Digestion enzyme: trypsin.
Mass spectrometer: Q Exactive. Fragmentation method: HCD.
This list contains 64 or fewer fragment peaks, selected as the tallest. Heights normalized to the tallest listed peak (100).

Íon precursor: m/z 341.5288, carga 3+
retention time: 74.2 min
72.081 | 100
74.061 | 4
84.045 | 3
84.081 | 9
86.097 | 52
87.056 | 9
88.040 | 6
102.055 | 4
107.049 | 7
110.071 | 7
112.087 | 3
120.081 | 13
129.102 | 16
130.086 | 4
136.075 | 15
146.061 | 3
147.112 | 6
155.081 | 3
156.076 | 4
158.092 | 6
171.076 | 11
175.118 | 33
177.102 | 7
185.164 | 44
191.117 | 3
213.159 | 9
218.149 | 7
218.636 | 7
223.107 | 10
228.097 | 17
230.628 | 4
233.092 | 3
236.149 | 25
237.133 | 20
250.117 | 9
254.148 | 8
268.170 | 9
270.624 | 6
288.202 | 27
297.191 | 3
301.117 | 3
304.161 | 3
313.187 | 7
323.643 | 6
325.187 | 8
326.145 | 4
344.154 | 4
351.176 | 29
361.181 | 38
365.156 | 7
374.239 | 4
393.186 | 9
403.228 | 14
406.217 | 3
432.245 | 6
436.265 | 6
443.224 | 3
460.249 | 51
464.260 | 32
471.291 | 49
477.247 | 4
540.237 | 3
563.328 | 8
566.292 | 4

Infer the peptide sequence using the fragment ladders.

Precursor neutral mass is 1021.565 Da (m/z 341.5288, charge state 3+).

The y series goes from the C-terminus, and its starting value is water plus a proton (19.018):
y1 175.118: +156.100 = R
y2 304.161: +129.043 = E
y3 361.181: +57.020 = G
y4 460.249: +99.068 = V
Subtracting the last y ion from MH+: 562.32 = residues not identified by this step

b series, read from the N-terminus, starting from a proton (1.007):
b2 237.133: +236.126 = a gap, perhaps H + V
b3 351.176: +114.043 = N
b4 464.260: +113.084 = L/I
b5 563.328: +99.068 = V

So far the sequence reads [gap 236.126]NLVVGER, with masses in place of the unread parts. Leu and Ile weigh the same, so both are written L.

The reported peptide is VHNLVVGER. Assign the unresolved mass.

The gap of 236.126 is VH, calculated 236.127.
Total: 1021.567 Da calculated, 1021.565 Da from the precursor.

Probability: 0.99
Identified fragments:
ion	m/z
immonium V	72.081
immonium E-18	84.045
immonium L/I	86.097
immonium N	87.056
immonium E	102.055
immonium H	110.071
immonium R-17	112.087
y1-17	158.092
y1	175.118
internal LV-28	185.164
internal LV	213.159
y4^2	230.628
b2	237.133
y2	304.161
y3-17	344.154
b3	351.176
y3	361.181
a4	436.265
y4-17	443.224
y4	460.249
b4	464.260
b5	563.328